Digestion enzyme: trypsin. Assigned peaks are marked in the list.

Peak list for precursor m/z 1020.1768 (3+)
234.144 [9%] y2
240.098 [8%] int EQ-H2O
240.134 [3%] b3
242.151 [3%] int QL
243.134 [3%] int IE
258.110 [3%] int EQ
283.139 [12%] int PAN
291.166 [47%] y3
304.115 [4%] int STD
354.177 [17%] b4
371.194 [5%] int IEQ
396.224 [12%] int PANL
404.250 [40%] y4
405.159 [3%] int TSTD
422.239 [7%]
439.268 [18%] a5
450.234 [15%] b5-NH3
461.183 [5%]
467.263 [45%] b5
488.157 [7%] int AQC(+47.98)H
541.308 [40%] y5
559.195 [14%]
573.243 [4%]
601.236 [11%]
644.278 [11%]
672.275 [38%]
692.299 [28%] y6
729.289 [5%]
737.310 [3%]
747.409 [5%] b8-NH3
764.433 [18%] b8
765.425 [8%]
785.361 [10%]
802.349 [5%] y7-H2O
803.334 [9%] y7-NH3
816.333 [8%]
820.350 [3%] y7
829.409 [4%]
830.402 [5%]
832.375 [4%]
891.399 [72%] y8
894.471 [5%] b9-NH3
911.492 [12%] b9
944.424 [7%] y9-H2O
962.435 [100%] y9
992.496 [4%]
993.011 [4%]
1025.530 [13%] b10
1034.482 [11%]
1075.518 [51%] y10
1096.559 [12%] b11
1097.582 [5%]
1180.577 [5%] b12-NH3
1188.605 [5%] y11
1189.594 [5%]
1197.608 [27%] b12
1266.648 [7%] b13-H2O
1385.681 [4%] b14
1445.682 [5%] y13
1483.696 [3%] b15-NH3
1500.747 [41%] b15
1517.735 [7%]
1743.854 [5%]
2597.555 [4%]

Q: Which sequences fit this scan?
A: {"APANLPSIFNATSTDIEQLLAAQC(+47.98)HIGSK": 0.90}